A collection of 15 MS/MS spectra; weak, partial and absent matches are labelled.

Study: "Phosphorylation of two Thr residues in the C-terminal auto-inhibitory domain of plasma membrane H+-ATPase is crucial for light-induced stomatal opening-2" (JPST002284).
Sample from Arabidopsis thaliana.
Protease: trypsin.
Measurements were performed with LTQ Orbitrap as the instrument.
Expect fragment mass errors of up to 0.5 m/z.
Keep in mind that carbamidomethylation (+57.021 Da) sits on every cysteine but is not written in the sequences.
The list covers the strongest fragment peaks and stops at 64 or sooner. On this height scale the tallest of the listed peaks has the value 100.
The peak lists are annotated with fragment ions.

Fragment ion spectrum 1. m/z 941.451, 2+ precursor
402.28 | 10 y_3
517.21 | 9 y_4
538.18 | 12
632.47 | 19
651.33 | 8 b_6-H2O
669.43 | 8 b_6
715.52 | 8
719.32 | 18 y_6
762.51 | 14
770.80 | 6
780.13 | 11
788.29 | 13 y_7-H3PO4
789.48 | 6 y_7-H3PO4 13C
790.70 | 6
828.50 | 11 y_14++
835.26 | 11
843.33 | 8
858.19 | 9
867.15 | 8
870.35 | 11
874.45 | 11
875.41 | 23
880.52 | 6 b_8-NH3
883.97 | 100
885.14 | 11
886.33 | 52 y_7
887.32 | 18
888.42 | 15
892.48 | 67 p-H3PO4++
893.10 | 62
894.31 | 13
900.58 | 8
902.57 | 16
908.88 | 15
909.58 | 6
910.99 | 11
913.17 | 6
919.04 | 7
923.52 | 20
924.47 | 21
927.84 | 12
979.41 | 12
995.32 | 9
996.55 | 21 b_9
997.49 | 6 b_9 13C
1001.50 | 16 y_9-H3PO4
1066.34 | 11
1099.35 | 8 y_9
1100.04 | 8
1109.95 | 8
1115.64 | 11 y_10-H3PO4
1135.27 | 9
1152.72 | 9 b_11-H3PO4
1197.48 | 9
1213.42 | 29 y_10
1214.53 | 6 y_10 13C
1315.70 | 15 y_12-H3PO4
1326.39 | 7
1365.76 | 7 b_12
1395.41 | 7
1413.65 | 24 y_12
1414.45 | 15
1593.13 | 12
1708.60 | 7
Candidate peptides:
#1 ILEISLNNVS[Phospho]SDDLNR	0.85
#2 ILEISLNNVSS[Phospho]DDLNR	0.10
The doubt is over which residue is modified.
PTMs: phosphorylation on S10
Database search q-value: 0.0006
Observed mass: 1880.887 Da
Residues whose order the peaks leave open: E3-I4, S5-L6, N8-V9, S11-D12, L14-R16

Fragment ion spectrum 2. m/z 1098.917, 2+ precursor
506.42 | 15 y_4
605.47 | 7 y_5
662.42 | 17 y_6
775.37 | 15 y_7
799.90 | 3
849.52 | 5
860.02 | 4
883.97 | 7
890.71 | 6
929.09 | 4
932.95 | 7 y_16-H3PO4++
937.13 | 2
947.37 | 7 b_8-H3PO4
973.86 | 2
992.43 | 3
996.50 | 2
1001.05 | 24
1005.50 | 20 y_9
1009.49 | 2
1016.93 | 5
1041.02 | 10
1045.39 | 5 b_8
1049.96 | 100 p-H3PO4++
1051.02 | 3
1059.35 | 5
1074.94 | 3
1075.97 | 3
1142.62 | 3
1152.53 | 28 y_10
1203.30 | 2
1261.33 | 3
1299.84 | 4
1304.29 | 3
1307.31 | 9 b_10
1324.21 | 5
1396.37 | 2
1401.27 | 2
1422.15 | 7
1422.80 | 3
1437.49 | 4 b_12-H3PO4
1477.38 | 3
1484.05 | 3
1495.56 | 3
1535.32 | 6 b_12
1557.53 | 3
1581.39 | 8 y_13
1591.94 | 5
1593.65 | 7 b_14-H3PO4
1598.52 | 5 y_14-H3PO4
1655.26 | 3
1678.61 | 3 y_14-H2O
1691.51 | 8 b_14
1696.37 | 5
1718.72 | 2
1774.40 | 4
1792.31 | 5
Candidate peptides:
#1 SFS[Phospho]VDS[Phospho]DFFDDLGVTEEK	0.85
#2 S[Phospho]FSVDS[Phospho]DFFDDLGVTEEK	0.15
The doubt is over which residue is modified.
PTMs: phosphorylation on S3 and phosphorylation on S6
Observed mass: 2195.819 Da
Residues whose order the peaks leave open: S1-D5, S6-F8, T15-K18

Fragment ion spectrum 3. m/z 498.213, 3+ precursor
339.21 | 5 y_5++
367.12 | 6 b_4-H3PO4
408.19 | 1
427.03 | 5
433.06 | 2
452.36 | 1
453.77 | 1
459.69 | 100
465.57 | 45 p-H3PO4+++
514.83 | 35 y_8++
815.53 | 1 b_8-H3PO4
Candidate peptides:
#1 AIS[Phospho]LPSS[Phospho]PQNYR	0.70
#2 AIS[Phospho]LPS[Phospho]SPQNYR	0.20
The doubt is over which residue is modified.
Observed mass: 1491.617 Da

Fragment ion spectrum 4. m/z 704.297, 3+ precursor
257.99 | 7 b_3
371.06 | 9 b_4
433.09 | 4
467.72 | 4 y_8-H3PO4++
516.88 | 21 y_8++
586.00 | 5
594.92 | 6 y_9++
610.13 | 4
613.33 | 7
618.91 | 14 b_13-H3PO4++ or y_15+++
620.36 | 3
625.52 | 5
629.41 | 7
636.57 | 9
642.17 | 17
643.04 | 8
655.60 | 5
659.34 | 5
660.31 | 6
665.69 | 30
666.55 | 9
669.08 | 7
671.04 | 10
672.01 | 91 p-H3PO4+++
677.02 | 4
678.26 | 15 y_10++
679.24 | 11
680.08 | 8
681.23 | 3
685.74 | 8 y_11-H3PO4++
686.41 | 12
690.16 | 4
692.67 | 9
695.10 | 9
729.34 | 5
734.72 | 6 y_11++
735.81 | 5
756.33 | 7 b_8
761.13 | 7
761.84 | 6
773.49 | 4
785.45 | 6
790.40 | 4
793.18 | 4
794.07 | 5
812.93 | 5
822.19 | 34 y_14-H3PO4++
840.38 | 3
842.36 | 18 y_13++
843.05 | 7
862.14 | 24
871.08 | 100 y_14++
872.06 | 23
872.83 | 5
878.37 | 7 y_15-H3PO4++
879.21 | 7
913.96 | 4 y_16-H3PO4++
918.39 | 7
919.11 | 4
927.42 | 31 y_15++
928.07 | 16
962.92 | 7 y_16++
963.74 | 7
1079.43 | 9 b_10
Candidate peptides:
#1 DAALGSQLS[Phospho]RPASCNT[Phospho]FR	0.50
#2 DAALGSQLS[Phospho]RPAS[Phospho]CNTFR	0.40
#3 DAALGSQLSRPAS[Phospho]CNT[Phospho]FR	0.10
The doubt is over which residue is modified.
Observed mass: 2109.869 Da

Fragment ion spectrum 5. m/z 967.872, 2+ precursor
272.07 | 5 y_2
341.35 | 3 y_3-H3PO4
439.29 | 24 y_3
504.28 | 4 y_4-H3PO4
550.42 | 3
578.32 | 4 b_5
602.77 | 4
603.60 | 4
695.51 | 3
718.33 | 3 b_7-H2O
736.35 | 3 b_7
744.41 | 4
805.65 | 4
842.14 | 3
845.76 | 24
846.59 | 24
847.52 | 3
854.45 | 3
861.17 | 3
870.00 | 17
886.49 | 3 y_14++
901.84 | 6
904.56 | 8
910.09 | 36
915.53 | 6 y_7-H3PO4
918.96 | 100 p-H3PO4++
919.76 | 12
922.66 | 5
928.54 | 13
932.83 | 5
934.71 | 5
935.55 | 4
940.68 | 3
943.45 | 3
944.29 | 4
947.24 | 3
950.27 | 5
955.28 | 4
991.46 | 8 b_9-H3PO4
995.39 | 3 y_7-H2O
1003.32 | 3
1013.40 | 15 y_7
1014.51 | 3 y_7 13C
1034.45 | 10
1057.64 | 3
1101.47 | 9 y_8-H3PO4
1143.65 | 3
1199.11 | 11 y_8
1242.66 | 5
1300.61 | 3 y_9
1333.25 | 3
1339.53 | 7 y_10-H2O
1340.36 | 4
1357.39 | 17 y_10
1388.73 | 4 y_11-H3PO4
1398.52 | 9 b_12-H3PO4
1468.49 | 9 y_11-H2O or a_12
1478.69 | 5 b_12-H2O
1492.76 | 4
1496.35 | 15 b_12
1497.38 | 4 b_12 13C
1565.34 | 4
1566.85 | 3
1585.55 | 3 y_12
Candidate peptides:
#1 YGEVEGTWS[Phospho]PFYS[Phospho]PR	0.99
PTMs: phosphorylation on S9 and phosphorylation on S13
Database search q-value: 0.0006
Observed mass: 1933.729 Da
Residues whose order the peaks leave open: G2-E3, V4-E5, S9-Y12, P14-R15

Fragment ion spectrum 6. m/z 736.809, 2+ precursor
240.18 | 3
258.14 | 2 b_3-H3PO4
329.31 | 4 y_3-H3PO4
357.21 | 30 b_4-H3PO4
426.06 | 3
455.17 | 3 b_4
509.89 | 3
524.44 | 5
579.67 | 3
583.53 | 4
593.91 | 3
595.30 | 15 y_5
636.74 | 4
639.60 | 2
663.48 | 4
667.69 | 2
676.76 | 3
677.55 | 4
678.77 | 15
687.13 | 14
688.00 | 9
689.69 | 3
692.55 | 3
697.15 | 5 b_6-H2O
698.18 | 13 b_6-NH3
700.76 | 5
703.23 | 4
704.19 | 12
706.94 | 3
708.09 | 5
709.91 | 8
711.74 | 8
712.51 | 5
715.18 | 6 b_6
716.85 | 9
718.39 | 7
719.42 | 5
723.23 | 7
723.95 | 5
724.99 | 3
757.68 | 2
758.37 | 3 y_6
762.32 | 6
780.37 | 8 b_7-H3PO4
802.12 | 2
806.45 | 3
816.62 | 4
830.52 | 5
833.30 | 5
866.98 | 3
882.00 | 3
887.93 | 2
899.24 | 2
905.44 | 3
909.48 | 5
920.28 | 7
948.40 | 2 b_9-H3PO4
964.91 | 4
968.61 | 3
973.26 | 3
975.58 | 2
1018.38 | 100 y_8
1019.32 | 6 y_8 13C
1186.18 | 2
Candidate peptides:
#1 STS[Phospho]VPYYAPS[Phospho]IK	0.45
#2 S[Phospho]TSVPYYAPS[Phospho]IK	0.40
#3 ST[Phospho]SVPYYAPS[Phospho]IK	0.15
The doubt is over which residue is modified.
Observed mass: 1471.603 Da

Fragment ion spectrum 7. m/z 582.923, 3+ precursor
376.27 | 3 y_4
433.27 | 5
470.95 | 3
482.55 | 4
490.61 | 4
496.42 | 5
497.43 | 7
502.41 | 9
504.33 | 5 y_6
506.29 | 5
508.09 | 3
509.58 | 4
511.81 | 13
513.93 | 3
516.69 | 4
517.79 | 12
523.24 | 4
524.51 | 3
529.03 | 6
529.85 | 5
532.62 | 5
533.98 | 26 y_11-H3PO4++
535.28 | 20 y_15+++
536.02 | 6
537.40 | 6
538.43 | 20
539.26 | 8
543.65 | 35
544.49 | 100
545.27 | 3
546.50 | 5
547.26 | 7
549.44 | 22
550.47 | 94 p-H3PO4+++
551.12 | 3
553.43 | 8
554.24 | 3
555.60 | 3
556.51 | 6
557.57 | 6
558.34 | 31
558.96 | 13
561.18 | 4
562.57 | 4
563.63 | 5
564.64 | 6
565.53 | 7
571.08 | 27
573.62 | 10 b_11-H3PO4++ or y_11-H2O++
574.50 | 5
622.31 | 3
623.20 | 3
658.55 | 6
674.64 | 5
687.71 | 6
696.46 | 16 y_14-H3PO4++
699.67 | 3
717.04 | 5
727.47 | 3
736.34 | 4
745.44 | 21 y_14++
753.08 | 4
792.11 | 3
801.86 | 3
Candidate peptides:
#1 GSLGS[Phospho]TSHRS[Phospho]LAGAASK	0.55
#2 GSLGSTS[Phospho]HRS[Phospho]LAGAASK	0.25
#3 GSLGST[Phospho]SHRS[Phospho]LAGAASK	0.10
The doubt is over which residue is modified.
Protein: ABC transporter G family member 34 (ABCG34, Q7PC87)
Location: 16-32
Species: Arabidopsis thaliana
Observed mass: 1745.747 Da

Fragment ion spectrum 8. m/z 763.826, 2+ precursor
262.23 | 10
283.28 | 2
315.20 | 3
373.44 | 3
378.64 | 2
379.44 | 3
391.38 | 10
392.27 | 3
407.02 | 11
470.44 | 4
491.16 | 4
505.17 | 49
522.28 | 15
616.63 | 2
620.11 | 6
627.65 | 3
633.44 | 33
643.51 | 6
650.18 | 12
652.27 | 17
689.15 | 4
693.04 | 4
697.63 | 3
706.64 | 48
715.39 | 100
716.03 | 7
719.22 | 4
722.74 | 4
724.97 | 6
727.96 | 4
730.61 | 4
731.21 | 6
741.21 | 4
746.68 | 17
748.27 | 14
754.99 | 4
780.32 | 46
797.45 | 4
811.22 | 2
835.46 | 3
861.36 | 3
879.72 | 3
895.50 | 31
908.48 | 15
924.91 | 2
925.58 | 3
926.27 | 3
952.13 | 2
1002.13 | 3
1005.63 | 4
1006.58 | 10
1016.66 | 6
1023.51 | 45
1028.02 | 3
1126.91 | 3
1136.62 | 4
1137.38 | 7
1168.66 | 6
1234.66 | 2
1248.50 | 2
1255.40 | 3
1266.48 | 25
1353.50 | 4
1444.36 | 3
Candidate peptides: no reliable match
Observed mass: 1525.637 Da

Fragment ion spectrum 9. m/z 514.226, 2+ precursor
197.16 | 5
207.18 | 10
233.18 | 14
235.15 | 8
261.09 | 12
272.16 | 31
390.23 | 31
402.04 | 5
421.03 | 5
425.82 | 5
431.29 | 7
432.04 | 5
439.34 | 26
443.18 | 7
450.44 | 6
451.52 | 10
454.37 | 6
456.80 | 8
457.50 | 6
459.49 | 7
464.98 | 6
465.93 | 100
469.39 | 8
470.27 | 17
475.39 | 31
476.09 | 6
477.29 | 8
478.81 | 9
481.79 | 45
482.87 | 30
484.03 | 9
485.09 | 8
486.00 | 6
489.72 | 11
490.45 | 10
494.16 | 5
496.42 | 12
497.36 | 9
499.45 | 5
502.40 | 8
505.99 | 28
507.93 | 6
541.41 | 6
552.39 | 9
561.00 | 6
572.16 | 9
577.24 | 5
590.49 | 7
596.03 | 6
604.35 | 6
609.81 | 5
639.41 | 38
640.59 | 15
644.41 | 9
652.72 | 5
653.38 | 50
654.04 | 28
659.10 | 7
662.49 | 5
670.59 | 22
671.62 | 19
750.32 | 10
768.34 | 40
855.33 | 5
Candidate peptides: unknown
Observed mass: 1026.437 Da

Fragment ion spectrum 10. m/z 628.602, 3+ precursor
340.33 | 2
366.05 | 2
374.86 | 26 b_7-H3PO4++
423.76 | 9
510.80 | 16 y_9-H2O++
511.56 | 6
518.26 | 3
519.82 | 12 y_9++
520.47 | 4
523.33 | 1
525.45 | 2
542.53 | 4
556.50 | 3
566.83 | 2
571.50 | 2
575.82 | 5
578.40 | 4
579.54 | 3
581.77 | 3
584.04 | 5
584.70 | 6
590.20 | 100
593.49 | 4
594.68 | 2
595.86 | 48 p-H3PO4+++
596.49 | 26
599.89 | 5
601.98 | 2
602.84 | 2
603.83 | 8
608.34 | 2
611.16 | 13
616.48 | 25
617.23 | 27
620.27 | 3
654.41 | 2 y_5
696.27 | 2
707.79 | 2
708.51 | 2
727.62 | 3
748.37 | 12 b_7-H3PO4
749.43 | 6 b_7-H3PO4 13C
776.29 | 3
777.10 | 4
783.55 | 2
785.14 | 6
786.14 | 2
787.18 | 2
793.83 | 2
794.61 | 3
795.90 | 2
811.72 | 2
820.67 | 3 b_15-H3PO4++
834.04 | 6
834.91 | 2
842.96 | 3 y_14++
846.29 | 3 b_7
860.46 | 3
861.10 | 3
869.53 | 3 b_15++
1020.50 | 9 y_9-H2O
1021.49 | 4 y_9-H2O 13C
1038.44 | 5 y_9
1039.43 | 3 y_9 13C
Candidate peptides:
#1 AQDHARS[Phospho]PGTENYTEK	0.60
Observed mass: 1882.784 Da

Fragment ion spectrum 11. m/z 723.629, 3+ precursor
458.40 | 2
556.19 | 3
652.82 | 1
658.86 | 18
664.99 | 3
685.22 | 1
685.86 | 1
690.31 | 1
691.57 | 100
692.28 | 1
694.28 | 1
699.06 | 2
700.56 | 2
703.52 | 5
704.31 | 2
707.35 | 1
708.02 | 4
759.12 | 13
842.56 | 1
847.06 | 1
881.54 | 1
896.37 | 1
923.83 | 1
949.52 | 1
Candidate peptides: unidentified
Observed mass: 2167.865 Da

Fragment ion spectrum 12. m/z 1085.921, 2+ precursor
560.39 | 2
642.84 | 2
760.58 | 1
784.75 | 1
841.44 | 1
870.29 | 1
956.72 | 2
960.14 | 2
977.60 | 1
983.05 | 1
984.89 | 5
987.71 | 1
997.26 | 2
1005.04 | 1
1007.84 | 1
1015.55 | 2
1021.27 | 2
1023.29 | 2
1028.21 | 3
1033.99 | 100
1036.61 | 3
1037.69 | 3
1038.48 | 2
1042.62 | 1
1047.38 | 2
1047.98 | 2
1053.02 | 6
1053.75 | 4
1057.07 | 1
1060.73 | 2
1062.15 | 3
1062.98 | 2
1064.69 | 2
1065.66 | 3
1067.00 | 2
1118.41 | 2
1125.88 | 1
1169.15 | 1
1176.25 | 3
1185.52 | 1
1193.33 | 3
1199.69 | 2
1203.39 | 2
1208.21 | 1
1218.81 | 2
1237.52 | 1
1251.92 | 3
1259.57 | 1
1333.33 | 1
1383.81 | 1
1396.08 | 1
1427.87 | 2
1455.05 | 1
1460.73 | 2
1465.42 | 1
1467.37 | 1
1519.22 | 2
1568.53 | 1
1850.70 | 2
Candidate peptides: no confident match
Observed mass: 2169.827 Da

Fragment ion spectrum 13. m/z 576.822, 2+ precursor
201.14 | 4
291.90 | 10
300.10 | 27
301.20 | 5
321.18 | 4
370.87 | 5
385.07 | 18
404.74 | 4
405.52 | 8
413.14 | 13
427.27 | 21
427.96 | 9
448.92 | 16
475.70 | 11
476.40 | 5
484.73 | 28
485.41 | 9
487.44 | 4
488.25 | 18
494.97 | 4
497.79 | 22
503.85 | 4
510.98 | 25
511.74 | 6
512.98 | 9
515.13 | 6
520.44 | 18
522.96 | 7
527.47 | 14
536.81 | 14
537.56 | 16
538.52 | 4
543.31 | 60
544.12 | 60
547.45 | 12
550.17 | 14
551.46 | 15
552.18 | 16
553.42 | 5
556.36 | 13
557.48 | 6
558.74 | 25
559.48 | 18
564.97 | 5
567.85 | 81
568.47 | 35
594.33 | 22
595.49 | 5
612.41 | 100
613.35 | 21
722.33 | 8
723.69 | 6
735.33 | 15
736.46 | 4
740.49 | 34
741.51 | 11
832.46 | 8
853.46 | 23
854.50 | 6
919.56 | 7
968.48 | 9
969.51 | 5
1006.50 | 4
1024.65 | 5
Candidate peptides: unidentified
Observed mass: 1151.629 Da

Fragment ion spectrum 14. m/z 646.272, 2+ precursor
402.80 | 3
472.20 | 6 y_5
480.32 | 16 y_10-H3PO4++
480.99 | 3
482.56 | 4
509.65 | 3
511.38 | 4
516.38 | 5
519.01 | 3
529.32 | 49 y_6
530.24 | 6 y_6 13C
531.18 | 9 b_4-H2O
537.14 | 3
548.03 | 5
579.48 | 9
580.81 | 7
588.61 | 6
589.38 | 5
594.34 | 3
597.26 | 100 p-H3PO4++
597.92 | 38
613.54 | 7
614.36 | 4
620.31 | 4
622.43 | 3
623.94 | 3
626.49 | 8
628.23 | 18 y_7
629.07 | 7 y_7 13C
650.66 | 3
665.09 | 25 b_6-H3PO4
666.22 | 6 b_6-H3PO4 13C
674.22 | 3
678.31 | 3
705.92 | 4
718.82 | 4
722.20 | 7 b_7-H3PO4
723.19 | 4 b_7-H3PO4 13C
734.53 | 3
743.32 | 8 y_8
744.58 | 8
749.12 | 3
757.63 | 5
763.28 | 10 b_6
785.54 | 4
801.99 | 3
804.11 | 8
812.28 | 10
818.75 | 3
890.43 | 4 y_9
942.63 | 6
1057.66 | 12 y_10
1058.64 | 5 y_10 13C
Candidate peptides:
#1 SFS[Phospho]FDVGPNGGK	0.80
#2 S[Phospho]FSFDVGPNGGK	0.10
The doubt is over which residue is modified.
Observed mass: 1290.529 Da

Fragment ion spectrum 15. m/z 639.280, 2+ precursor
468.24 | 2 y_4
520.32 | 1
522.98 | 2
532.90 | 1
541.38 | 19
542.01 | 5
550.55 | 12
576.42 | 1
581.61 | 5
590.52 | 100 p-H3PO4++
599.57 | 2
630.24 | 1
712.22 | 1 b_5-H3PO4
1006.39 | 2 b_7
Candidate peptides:
#1 YRS[Phospho]RS[Phospho]PVPR	0.35
#2 Y[Phospho]RSRS[Phospho]PVPR	0.05
The doubt is over which residue is modified.
Observed mass: 1276.545 Da